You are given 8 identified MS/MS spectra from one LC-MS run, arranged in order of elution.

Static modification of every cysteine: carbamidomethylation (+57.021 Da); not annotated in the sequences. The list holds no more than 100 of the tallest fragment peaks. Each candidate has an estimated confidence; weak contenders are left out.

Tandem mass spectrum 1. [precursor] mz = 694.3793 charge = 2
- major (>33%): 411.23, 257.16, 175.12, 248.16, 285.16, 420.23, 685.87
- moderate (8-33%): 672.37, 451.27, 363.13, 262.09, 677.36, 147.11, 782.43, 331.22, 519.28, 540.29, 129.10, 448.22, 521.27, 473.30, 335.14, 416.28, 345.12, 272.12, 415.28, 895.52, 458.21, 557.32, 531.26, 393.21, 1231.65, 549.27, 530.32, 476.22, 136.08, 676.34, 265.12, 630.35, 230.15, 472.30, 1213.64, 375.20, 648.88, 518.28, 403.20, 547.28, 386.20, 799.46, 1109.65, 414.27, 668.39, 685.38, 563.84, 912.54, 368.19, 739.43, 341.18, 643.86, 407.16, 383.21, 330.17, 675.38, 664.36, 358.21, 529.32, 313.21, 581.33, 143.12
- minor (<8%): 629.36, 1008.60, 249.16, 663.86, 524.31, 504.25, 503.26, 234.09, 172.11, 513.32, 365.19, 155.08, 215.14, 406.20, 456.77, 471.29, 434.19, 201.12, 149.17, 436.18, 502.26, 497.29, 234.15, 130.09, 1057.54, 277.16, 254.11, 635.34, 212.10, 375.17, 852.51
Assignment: TCTLLNKPERR, confident, 99%
What each peak is: 175.12 [y1], 685.87 [parent-NH3(2+)], 363.13 [b3], 262.09 [b2], 782.43 [y6-NH3], 331.22 [y2], 540.29 [y4-NH3], 448.22 [a4], 335.14 [a3], 345.12 [b3-H2O], 895.52 [y7-NH3], 458.21 [b4-H2O], 557.32 [y4], 476.22 [b4], 1213.64 [b10], 799.46 [y6], 1109.65 [y9-NH3], 668.39 [y5-NH3], 685.38 [parent-H2O(2+)], 563.84 [y9(2+)], 912.54 [y7], 643.86 [y10(2+)], 313.21 [y2-H2O], 1008.60 [y8-NH3], 234.09 [a2], 513.32 [y8(2+)], 456.77 [y7(2+)], 1057.54 [b9], 635.34 [y10-NH3(2+)], 375.17 [CTL internal]

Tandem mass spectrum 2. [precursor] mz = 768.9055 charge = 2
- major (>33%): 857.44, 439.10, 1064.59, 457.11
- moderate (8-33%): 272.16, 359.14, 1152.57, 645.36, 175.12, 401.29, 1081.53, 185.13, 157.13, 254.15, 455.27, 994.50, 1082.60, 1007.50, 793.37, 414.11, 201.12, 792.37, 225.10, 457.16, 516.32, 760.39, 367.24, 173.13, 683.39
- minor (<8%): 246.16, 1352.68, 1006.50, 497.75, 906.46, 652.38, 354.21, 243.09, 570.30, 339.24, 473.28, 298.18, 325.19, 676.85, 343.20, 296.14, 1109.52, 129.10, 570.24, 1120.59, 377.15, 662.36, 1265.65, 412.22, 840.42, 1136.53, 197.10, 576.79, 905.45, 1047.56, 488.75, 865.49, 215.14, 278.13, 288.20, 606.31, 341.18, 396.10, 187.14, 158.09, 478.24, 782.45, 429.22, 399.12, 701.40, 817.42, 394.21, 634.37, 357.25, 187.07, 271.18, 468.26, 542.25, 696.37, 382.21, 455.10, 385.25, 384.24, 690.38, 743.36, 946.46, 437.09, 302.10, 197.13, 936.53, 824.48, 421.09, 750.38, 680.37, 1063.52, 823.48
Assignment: ALSIASHPDEDILR, confident, 99%
What each peak is: 857.44 [y7], 272.16 [b3], 1152.57 [y10], 645.36 [y5], 175.12 [y1], 401.29 [y3], 1081.53 [y9], 185.13 [b2], 157.13 [a2], 254.15 [b3-H2O], 994.50 [y8], 201.12 [LS internal], 225.10 [SH internal], 457.16 [PDED internal], 516.32 [y4], 760.39 [y6], 367.24 [b4-H2O], 173.13 [LS-CO internal], 1352.68 [y12], 497.75 [y8(2+)], 652.38 [a7], 676.85 [y12(2+)], 296.14 [ASH internal], 570.24 [PDEDI internal], 662.36 [b7-H2O], 1265.65 [y11], 840.42 [y7-NH3], 1136.53 [b11], 197.10 [SH-CO internal], 576.79 [y10(2+)], 488.75 [y8-H2O(2+)], 278.13 [ASH-H2O internal], 288.20 [y2], 158.09 [y1-NH3], 429.22 [y7(2+)], 357.25 [a4], 271.18 [y2-NH3], 385.25 [b4], 743.36 [y6-NH3], 680.37 [b7], 1063.52 [y9-H2O]

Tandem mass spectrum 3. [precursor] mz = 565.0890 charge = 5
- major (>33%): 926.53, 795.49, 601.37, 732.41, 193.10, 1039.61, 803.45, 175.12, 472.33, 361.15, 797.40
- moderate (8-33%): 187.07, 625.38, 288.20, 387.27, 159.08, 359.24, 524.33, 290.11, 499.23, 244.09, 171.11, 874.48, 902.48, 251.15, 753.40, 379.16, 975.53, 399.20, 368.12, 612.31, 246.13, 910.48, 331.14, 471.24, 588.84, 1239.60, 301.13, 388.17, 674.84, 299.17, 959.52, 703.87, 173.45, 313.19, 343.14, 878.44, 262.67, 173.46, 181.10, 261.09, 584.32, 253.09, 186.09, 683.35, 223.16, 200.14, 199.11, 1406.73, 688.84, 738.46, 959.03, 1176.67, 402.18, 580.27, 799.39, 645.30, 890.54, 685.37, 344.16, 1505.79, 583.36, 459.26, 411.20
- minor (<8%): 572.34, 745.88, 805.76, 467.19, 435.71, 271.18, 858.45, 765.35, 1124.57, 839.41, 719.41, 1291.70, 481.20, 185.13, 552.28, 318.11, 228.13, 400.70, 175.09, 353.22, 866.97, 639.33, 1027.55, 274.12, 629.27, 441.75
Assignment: ADGYPTYHLANIVDDHLMGITHVIR, confident, 99%
What each peak is: 926.53 [y8], 795.49 [y7], 1039.61 [y9], 175.12 [y1], 187.07 [b2], 625.38 [y5], 288.20 [y2], 387.27 [y3], 159.08 [a2], 524.33 [y4], 499.23 [PTYH internal], 244.09 [b3], 902.48 [y16(2+)], 753.40 [y13(2+)], 368.12 [DDH internal], 612.31 [PTYHL internal], 588.84 [y10(2+)], 299.17 [LAN internal], 959.52 [y17(2+) 13C], 703.87 [y12(2+)], 313.19 [y5(2+)], 262.67 [y4(2+)], 683.35 [PTYHLA internal], 1406.73 [y12], 738.46 [y6], 959.03 [y17(2+)], 1176.67 [y10], 402.18 [TYH internal], 685.37 [y18(3+)], 1505.79 [y13], 805.76 [y21(3+)], 467.19 [VDDH internal], 271.18 [y2-NH3], 858.45 [y15-NH3(2+)], 1291.70 [y11], 481.20 [DDHL internal], 866.97 [y15(2+)], 1027.55 [y18(2+)]
Likely co-fragmented peptide: AVCLNSATAAMELALR (3+, m/z 564.29): 171.11 [b2], 331.14 [b3], 359.24 [y3], 472.33 [y4], 601.37 [y5], 645.30 [b6], 732.41 [y6], 803.45 [y7], 874.48 [y8], 975.53 [y9]

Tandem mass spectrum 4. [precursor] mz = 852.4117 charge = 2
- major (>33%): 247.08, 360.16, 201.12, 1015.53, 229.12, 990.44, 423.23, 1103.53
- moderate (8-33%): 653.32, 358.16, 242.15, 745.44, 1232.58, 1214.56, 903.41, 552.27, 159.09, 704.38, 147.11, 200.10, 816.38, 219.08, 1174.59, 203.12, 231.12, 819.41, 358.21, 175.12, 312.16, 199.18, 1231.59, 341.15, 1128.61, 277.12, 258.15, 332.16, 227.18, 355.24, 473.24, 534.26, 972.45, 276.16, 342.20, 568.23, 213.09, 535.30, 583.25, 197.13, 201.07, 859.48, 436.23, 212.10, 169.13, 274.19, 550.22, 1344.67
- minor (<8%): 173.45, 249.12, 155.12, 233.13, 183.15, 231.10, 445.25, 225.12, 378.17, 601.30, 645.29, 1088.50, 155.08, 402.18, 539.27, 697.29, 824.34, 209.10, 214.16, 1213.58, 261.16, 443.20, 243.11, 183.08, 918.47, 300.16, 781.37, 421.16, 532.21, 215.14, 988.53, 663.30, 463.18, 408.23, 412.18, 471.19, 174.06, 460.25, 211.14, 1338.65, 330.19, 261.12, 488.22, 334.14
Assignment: MDILQLSSYTEFEK, confident, 99%
What each peak is: 247.08 [b2], 360.16 [b3], 990.44 [y8], 423.23 [y3], 1103.53 [y9], 653.32 [y5], 1214.56 [y10-NH3], 903.41 [y7], 552.27 [y4], 147.11 [y1], 816.38 [y6], 219.08 [a2], 1231.59 [y10], 258.15 [y2-H2O], 332.16 [a3], 355.24 [ILQ internal], 473.24 [b4], 534.26 [y4-H2O], 276.16 [y2], 342.20 [DIL internal], 1344.67 [y11], 445.25 [a4], 378.17 [TEF internal], 601.30 [b5], 1213.58 [y10-H2O]

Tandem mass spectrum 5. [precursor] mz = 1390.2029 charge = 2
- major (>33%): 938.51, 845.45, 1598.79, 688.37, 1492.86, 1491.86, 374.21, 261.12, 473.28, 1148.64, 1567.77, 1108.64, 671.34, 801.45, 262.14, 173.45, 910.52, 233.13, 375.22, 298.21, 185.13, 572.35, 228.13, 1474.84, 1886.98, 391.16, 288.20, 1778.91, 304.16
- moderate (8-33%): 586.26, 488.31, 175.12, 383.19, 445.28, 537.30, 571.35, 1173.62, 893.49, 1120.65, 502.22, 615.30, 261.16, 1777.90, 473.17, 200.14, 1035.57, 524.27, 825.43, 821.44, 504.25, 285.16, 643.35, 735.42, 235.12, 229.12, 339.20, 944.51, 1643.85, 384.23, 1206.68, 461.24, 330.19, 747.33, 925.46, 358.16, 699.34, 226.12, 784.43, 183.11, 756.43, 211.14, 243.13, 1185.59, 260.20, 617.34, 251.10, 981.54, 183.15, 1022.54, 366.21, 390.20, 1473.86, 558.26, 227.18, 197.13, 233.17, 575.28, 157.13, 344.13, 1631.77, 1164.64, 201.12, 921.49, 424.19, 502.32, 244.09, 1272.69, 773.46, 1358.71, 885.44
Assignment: LALFENIHPIPEGVSYNSYM[+15.9949]LLDK, confident, 99%
What each peak is: 938.51 [b8], 688.37 [b6], 374.21 [M[+15.9949]LL internal], 1148.64 [b10], 1567.77 [y14-CH4SO], 671.34 [b6-NH3], 801.45 [b7], 262.14 [y2], 910.52 [a8], 375.22 [y3], 298.21 [b3], 185.13 [b2], 391.16 [FEN internal], 1778.91 [y16-CH4SO 13C], 488.31 [y4], 383.19 [PEGV internal], 445.28 [b4], 571.35 [y5-CH4SO], 1120.65 [a10], 1777.90 [y16-CH4SO], 1035.57 [b9], 821.44 [y7-CH4SO], 504.25 [LFEN internal], 461.24 [ALFE internal], 784.43 [b7-NH3], 1185.59 [y10-CH4SO], 390.20 [LFE internal], 157.13 [a2], 1631.77 [y14], 921.49 [b8-NH3], 424.19 [YM[+15.9949]L internal], 773.46 [a7], 885.44 [y7]

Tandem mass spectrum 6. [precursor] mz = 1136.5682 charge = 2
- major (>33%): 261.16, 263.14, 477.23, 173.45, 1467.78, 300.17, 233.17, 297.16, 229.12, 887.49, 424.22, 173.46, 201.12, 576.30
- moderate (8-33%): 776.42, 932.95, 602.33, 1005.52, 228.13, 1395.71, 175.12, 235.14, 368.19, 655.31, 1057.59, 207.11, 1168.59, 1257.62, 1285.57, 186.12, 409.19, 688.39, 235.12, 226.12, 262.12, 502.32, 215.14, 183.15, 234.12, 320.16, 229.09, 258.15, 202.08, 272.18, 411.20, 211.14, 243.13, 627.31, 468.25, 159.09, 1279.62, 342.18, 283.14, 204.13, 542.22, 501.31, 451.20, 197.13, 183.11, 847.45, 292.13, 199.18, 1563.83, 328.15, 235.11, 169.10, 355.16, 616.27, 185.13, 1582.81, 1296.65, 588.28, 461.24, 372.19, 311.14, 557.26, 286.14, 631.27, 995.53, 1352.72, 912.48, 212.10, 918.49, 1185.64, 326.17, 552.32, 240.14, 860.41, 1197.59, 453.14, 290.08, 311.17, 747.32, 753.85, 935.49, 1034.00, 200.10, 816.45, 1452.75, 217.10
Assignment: GGLNSGFMIVQYSAASLVSENK, confident, 99%
What each peak is: 261.16 [y2], 477.23 [y4], 576.30 [y5], 776.42 [y7], 1005.52 [y10], 228.13 [b3], 1395.71 [y13], 1168.59 [y11], 411.20 [b5-H2O], 1279.62 [y12-NH3], 342.18 [b4], 847.45 [y8], 292.13 [SGF internal], 616.27 [b7-NH3], 1296.65 [y12], 372.19 [y3-H2O], 918.49 [y9], 860.41 [b9-NH3], 747.32 [b8-NH3]

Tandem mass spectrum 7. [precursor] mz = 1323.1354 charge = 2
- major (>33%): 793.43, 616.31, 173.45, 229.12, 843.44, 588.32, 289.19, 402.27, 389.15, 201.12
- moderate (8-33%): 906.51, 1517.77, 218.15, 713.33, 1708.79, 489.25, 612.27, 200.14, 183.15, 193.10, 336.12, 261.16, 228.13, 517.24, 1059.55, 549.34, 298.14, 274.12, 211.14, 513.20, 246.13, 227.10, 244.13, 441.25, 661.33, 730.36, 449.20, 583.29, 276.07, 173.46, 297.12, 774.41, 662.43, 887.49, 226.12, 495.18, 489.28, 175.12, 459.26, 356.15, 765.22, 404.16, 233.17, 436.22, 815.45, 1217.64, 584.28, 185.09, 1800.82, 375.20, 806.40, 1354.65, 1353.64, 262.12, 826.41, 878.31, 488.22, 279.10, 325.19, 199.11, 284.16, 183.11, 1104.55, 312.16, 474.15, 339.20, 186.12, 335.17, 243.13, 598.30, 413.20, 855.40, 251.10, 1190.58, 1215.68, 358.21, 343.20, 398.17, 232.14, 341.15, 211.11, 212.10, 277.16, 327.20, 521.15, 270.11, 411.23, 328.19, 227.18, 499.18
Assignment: KDCLVNIGGFLCM[+15.9949]NDDDLFLAAK, probable, 90%
What each peak is: 616.31 [b5], 843.44 [b7], 588.32 [a5], 289.19 [y3], 402.27 [y4], 389.15 [DCL internal], 201.12 [y2-NH3], 218.15 [y2], 713.33 [b6-NH3], 489.25 [a4], 200.14 [y2-H2O], 228.13 [IGG internal], 517.24 [b4], 549.34 [y5], 227.10 [b2-NH3], 244.13 [b2], 730.36 [b6], 662.43 [y6], 226.12 [b2-H2O], 404.16 [b3], 815.45 [a7], 1217.64 [b11], 375.20 [IGGF internal], 262.12 [GGF internal], 826.41 [b7-NH3], 488.22 [DCLV internal], 1104.55 [b10], 598.30 [b5-H2O], 327.20 [LVN internal]

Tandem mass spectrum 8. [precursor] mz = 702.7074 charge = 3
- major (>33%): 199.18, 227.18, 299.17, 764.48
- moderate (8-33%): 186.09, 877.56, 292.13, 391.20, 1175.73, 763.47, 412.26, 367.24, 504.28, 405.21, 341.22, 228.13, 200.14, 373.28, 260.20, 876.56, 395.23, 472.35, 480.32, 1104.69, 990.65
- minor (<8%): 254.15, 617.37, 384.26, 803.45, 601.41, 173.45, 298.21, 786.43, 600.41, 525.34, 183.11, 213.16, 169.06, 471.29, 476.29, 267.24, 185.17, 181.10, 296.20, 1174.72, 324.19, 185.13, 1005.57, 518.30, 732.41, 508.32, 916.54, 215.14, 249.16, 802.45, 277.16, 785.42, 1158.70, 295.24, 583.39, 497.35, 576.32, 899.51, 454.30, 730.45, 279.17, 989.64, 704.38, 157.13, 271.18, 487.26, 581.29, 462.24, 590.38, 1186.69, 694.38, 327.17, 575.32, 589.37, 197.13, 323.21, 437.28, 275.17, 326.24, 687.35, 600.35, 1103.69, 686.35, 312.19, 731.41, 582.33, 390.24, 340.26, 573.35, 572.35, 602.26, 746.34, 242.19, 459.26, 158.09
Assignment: LVEDSMAIELPTIIFSAEK, probable, 90%
What each peak is: 395.23 [y7-H2O(2+)], 213.16 [b2], 185.17 [a2], 324.19 [b3-H2O], 1005.57 [y9], 581.29 [y5], 694.38 [y6], 746.34 [b7]

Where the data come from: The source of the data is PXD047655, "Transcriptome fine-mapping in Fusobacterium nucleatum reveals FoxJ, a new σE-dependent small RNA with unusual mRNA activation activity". The sample was sourced from Fusobacterium nucleatum subsp. nucleatum ATCC 23726. Gel band excision with in-gel trypsin digestion, or reduction/alkylation, acetone precipitation, Lys-C/trypsin digestion of total protein; nanoLC-MS/MS on Orbitrap Fusion ETD with EASY-nLC 1000; MaxQuant label-free quantification. Experimental condition: strain: ATCC 23726; material: cells; genome: NZ_CP028109.1. The proteins had been digested by trypsin. Run on Orbitrap Fusion, fragmented with HCD.